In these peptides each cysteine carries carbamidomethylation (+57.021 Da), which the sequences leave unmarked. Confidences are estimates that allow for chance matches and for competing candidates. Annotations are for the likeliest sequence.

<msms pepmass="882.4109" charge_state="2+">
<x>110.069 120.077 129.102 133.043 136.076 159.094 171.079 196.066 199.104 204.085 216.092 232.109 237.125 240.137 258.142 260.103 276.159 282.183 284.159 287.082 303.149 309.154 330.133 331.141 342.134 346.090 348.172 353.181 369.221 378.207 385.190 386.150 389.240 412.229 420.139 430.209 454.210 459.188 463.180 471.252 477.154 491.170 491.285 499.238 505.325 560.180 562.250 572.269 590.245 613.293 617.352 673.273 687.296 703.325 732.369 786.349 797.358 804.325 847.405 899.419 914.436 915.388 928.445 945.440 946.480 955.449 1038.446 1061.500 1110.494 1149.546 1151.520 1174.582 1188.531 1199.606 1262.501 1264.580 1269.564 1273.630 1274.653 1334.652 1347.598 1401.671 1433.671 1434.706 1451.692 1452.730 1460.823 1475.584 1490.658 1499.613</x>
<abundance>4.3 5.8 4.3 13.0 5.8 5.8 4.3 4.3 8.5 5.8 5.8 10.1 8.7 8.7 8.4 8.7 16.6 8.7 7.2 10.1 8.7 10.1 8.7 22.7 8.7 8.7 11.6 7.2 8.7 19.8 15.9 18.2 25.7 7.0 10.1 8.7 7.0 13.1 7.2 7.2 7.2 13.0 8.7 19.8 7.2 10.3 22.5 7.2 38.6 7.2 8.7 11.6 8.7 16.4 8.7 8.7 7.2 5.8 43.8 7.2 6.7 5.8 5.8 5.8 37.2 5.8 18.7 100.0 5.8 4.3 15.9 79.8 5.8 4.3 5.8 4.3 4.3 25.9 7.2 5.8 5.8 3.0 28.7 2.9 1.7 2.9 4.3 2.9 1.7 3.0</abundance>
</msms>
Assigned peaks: 129.10 -> y1-H2O; 133.04 -> imm. C(cam); 258.14 -> y2-H2O; 276.16 -> y2; 303.15 -> a3; 331.14 -> b3; 346.09 -> int. DDD; 389.24 -> y3; 420.14 -> int. CCV; 463.18 -> a4; 477.15 -> int. GCCV; 491.17 -> b4; 562.25 -> a5; 590.25 -> b5; 617.35 -> y5; 703.33 -> b6; 732.37 -> y6; 797.36 -> y13++; 847.41 -> y7; 899.42 -> b8-H2O; 928.45 -> y8-H2O; 946.48 -> y8; 1061.50 -> y9; 1174.58 -> y10; 1262.50 -> b11; 1273.63 -> y11; 1433.67 -> y12
ID: LGCCVIDVDDDILEK [99%]
PTMs: only the fixed ones; Precursor error: -2.5 ppm; Explained intensity: 54%; Precursor neutral mass: 1762.807 Da; Order not shown by the fragments: L1-G2, E14-K15

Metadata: Source species: Sus scrofa domesticus. Experimental condition: material: spermatozoa. The sample was digested using trypsin. Measured on TripleTOF 5600.